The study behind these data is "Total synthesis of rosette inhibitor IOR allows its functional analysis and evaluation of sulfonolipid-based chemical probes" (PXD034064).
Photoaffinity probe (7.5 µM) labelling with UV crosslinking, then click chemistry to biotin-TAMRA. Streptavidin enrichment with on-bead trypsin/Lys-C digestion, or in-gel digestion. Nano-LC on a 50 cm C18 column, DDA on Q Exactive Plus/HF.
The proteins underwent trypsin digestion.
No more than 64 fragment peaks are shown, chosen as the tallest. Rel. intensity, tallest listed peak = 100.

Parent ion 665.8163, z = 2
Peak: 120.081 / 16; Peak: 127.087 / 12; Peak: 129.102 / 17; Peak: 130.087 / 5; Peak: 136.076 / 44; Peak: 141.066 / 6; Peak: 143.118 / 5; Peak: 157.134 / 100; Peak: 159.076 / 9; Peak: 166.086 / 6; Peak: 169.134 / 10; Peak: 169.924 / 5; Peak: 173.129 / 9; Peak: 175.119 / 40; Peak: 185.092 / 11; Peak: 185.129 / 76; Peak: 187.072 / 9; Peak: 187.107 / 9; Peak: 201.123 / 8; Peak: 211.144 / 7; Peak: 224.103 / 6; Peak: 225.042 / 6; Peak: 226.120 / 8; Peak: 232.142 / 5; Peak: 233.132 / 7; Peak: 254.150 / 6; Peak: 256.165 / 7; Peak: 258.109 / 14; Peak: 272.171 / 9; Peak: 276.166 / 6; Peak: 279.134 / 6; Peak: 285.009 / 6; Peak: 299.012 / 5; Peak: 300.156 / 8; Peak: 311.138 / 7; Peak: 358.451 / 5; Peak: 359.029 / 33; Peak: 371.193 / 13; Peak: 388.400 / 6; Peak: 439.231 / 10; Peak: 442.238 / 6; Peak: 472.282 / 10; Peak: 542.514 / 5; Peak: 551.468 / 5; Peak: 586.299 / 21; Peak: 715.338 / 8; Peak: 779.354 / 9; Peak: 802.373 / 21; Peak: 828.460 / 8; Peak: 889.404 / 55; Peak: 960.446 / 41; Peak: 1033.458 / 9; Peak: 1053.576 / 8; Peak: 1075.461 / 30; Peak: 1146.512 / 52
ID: ALADASSEFYTR (99%)
PTMs: none | Elemental formula: C58H87N15O21 | Monoisotopic mass: 1329.6201 Da | Explained intensity: 68% | Cleavages seen: 10 of 11 | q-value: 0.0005 | Source protein: Poly [ADP-ribose] polymerase (PTSG_06626, F2UFI8) | Organism: Salpingoeca rosetta | Measured neutral mass: 1329.618 Da | Order taken from the database: A1-L2
Fragment ions: 175.119 [y1], 276.166 [y2], 439.231 [y3], 586.299 [y4], 715.338 [y5], 802.373 [y6], 889.404 [y7], 960.446 [y8], 1075.461 [y9], 1146.512 [y10], 185.129 [b2], 256.165 [b3], 371.193 [b4], 157.134 [a2], 141.066 [int. AS-H2O], 159.076 [int. AS], 187.072 [int. AD], 258.109 [int. ADA], 300.156 [int. LAD], 311.138 [int. FY], 120.081 [immonium F], 136.076 [immonium Y]